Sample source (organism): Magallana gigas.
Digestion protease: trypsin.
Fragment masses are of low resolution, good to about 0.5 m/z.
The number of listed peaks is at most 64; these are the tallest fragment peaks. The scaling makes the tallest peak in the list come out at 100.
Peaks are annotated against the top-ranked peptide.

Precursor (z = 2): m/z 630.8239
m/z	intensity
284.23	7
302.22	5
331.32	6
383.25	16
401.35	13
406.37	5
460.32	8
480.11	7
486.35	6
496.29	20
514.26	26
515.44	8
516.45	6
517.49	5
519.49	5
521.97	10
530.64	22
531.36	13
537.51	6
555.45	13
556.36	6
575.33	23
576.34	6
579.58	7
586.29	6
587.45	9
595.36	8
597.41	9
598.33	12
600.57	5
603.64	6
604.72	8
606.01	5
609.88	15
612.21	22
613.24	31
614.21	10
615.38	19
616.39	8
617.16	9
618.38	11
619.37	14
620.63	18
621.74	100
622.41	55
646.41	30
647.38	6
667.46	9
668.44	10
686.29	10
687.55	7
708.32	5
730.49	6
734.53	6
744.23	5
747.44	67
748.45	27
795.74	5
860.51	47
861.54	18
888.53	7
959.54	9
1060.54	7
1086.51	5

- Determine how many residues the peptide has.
  12 residues long.

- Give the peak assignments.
  621.74 [precursor-H2O^2], 747.44 [y7], 860.51 [y8], 646.41 [y6], 748.45 [y7 M+1], 514.26 [b5], 575.33 [y5], 496.29 [b5-H2O], 615.38 [b6], 861.54 [y8 M+1], 383.25 [b4-H2O], 401.35 [b4], 668.44 [b7-H2O], 686.29 [b7], 521.97 [y10-H2O^2], 959.54 [y9], 597.41 [b6-H2O], 515.44 [b5 M+1], 460.32 [y4], 616.39 [b6 M+1], 595.36 [y11^2], 284.23 [b3-H2O], 1060.54 [y10], 331.32 [y3], 486.35 [a5], 576.34 [y5 M+1], 647.38 [y6 M+1], 302.22 [b3], 1086.51 [b11]

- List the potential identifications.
  1. AETVITADEGVR (99%)